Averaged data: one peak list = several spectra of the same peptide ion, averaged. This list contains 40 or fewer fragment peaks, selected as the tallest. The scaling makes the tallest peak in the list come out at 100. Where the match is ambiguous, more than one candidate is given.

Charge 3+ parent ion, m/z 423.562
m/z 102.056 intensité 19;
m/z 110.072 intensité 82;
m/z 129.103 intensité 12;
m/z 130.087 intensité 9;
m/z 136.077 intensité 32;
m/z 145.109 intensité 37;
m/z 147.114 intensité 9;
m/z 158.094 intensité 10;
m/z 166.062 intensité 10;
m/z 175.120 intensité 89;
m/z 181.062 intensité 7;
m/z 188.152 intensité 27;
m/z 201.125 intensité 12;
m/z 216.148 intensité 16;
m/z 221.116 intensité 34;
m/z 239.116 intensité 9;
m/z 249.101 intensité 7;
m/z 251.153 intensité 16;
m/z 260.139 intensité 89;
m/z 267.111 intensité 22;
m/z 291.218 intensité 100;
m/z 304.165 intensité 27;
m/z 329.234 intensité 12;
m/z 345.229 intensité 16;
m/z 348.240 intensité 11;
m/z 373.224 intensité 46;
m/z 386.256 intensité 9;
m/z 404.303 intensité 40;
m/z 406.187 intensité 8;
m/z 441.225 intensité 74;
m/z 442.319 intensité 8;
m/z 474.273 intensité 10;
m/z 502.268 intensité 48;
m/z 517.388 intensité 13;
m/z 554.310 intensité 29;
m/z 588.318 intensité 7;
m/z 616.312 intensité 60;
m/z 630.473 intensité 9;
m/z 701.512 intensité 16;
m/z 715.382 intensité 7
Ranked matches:
1. [+144.1021]-DIENVIHER [0.99]
Modified residues: an iTRAQ 4-plex tag on the N-terminus
Theoretical neutral mass: 1267.6642 Da
Backbone bonds with an ion: 8 of 8
Order not fixed by the main ion series: none
Fragment annotation: y(1) 175.120 | y(2) 304.165 | y(3) 441.225 | y(3)(2+) 221.116 | y(4) 554.310 | b(1) 260.139 | b(2) 373.224 | b(3) 502.268 | b(4) 616.312 | b(5) 715.382 | y(1)-NH3 158.094 | a(2) 345.229 | a(3) 474.273 | a(4) 588.318 | int HE-CO 239.116 | int HE-H2O 249.101 | int IH 251.153 | int HE 267.111 | imm E 102.056 | imm H 110.072 | cleaved tag 145.109

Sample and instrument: The specimen is from Plasmodium falciparum. Spectra were acquired by HCD fragmentation.